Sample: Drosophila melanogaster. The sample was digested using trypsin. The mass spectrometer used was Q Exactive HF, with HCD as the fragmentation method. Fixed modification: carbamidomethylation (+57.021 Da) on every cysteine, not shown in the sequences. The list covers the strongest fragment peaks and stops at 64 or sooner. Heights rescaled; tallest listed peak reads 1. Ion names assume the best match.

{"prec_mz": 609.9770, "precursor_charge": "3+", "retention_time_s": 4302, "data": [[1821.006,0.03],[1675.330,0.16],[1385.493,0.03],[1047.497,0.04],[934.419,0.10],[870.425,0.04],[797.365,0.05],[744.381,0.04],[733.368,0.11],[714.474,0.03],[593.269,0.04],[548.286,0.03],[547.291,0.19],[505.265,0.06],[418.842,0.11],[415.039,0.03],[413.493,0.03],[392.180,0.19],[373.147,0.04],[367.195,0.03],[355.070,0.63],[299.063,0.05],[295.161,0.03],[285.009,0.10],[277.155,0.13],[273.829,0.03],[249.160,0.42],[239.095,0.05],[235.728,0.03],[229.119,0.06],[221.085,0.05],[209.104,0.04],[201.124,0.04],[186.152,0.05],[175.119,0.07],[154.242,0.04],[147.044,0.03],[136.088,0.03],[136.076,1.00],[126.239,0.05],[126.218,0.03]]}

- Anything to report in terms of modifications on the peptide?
  Yep: oxidation on M11.

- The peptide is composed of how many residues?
  14 residues.

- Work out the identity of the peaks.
  y3: 367.195
y6: 797.365
y7: 934.419
y8: 1047.497
b2: 277.155
b3: 392.180
b4: 505.265
y7-CH4SO: 870.425
a2: 249.160
LD-CO internal: 201.124
LD internal: 229.119
Imm-Y: 136.076

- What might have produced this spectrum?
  {"YLDLYLIHWPM[+15.9949]GYK": 0.99}

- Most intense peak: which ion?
  m/z 136.076, ion Imm-Y, the immonium ion of tyrosine.

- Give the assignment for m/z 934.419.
  Peak at m/z 934.419, assigned y7: the last 7 residues (HWPMGYK), charge 1+.